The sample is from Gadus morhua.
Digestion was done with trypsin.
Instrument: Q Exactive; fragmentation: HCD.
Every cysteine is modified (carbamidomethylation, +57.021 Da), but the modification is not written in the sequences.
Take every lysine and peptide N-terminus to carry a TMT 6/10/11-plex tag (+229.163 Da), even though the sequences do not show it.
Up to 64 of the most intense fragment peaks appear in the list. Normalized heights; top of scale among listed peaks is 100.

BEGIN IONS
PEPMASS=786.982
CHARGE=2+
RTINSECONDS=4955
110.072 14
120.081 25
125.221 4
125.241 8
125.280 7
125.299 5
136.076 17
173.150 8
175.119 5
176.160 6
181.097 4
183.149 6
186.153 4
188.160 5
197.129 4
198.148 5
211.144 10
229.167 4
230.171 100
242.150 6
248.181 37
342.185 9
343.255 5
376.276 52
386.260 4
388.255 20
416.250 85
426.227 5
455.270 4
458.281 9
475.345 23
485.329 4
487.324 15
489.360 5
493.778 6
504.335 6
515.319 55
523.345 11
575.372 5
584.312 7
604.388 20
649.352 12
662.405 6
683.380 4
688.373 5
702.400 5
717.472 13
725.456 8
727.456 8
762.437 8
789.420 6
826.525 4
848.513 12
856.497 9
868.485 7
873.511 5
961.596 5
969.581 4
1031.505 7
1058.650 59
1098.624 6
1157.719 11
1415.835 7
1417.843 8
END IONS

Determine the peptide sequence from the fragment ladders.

The 2+ precursor at m/z 786.982 corresponds to a neutral mass of 1571.949 Da.

Take water plus a proton (19.018) as the start and read the y series from the C-terminus:
y1 376.276: +357.258 = K(+229.16)
y2 475.345: +99.069 = V
y3 604.388: +129.043 = E
y4 717.472: +113.084 = L/I
y5 848.513: +131.041 = M
y6 961.596: +113.083 = L/I
y7 1058.650: +97.054 = P
y8 1157.719: +99.069 = V
End of the y ladder to MH+: 415.24 = W with the terminal +229.16

b series, N-terminal end first, starting from the mass of a proton (1.007):
b1 416.250: +415.243 = W with the terminal +229.16
b2 515.319: +99.069 = V
b4 725.456: +210.137 = a gap consistent with L/I + P
b5 856.497: +131.041 = M
b6 969.581: +113.084 = L/I
b7 1098.624: +129.043 = E
Subtracting water and the last b ion from MH+: 456.32 = a gap consistent with K(+229.16) + V

With a calculated mass of 1571.952 Da, WVPLMIEVK is the matched peptide. Telling L from I takes more than these masses.

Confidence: 0.99
Explained peaks:
y1 +K 376.276
y2 +V 475.345
y3 +E 604.388
y4 +I 717.472
y5 +M 848.513
y6 +L 961.596
y7 +P 1058.650
y8 +V 1157.719
b1 +W 416.250
b2 +V 515.319
b4 +PL 725.456
b5 +M 856.497
b6 +I 969.581
b7 +E 1098.624
a1 388.255
a2 487.324
PL-CO internal 183.149
VP internal 197.129
PL internal 211.144
PLM internal 342.185
PLMI internal 455.270
PLMIE internal 584.312
PLMIEV internal 683.380
cleaved tag 230.171